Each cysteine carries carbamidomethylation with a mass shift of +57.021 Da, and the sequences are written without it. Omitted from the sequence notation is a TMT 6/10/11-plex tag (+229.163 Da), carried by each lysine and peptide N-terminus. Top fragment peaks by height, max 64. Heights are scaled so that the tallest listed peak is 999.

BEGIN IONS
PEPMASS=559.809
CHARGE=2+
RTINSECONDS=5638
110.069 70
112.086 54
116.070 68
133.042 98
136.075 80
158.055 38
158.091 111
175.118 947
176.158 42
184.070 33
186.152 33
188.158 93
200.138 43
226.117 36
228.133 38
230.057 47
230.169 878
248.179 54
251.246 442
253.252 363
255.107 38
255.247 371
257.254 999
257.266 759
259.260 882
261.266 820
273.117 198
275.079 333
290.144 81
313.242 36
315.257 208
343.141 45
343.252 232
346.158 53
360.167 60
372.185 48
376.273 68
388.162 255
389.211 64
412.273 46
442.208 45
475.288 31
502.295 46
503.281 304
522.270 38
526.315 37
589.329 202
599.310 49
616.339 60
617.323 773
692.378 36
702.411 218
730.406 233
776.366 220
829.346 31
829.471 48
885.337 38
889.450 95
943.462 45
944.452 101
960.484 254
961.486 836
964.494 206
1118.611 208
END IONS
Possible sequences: {"ICNLVDR": 0.90, "ICNIVDR": 0.10}
The sequence fits with Ile and with Leu.
Elemental formula: C44[13C]4H84N13[15N]O14S
Bonds covered: 6 of 6
Peak identities under the best match: {"imm(R-NH3)": 112.086, "imm(C(cam))": 133.042, "y1-NH3": 158.091, "y1": 175.118, "intact tag": 230.169, "y2-NH3": 273.117, "y2": 290.144, "a1": 315.257, "b1": 343.252, "y3-NH3": 372.185, "int. CNL": 388.162, "y3": 389.211, "a2": 475.288, "y4": 502.295, "b2": 503.281, "a3": 589.329, "b3-H2O": 599.310, "y5": 616.339, "b3": 617.323, "a4": 702.411, "b4": 730.406, "y6": 776.366, "b5": 829.471, "parent": 1118.611}

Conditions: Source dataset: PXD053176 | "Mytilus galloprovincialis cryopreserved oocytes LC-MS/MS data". This sample is of Mytilus galloprovincialis origin. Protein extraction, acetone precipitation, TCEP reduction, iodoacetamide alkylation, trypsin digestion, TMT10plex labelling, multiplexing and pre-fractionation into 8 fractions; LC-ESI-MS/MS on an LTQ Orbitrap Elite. Experimental condition: material: oocytes; multiplexed conditions: seawater control, DMSO 1.5 M, ethylene glycol 1.5 M, each cryoprotectant with flash freezing or monitored slow freezing; fraction: 7. Cleavage enzyme: trypsin. Source instrument: LTQ Orbitrap Elite.